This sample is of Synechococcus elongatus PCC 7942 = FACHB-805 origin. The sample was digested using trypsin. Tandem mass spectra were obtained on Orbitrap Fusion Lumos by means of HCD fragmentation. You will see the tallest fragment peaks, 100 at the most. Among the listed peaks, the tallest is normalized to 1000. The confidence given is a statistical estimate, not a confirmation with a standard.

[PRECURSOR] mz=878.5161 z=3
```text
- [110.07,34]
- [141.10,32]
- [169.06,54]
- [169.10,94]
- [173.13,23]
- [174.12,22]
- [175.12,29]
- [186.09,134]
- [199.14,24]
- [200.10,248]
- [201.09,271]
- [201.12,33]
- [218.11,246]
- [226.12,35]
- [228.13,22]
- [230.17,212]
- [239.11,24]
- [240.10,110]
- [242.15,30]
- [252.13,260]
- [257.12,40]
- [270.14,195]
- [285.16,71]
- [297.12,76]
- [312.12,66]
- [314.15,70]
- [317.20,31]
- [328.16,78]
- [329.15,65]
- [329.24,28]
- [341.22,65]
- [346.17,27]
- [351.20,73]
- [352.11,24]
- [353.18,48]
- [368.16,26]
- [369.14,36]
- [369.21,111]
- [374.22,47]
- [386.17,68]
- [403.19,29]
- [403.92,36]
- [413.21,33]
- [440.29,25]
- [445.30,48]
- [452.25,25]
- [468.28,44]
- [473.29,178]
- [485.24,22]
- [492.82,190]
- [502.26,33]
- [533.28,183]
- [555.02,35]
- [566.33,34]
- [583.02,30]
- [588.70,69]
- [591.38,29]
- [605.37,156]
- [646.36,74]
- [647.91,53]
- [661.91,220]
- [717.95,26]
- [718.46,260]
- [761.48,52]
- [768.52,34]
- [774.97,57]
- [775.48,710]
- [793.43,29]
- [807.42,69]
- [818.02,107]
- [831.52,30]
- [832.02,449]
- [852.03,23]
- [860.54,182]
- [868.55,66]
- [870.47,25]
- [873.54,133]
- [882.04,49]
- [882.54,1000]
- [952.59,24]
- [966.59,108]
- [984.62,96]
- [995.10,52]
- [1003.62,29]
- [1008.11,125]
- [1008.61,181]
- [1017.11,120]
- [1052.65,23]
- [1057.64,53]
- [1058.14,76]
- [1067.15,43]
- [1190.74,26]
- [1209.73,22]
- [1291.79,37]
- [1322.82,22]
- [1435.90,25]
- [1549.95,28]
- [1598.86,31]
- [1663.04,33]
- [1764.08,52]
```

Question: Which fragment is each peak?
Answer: 218.11 = y2, 346.17 = y3, 403.19 = y4, 502.26 = y5, 870.47 = y9, 374.22 = b2, 473.29 = b3, 984.62 = b6, 492.82 = b6++, 1209.73 = b9, 605.37 = b9++, 1322.82 = b10, 661.91 = b10++, 1435.90 = b11, 718.46 = b11++, 1549.95 = b12, 775.48 = b12++, 1663.04 = b13, 832.02 = b13++, 1764.08 = b14, 882.54 = b14++, 966.59 = b16++, 1017.11 = b17++, 200.10 = y2-H2O, 201.09 = y2-NH3, 328.16 = y3-H2O, 329.15 = y3-NH3, 386.17 = y4-NH3, 485.24 = y5-NH3, 873.54 = b14-H2O++, 1008.11 = b17-H2O++, 1008.61 = b17-NH3++, 1057.64 = b18-H2O++, 1058.14 = b18-NH3++, 445.30 = a3, 141.10 = int. PA-CO, 169.10 = int. PA, 173.13 = int. TV-CO, 186.09 = int. GQ, 199.14 = int. VV, 201.12 = int. TV, 226.12 = int. PGA, 228.13 = int. LN, 242.15 = int. GAL, 252.13 = int. TPA-H2O, 257.12 = int. QQ, 270.14 = int. TPA, 285.16 = int. VGQ, 314.15 = int. GQQ, 341.22 = int. LLN, 369.21 = int. PATV, 413.21 = int. VGQQ, 468.28 = int. PATVV, 566.33 = int. PGALLN, 230.17 = whole tag

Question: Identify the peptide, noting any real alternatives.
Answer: [+229.1629]-GSVPGK[+229.1629]PGALLNITPATVVGQQA
How sure: 99%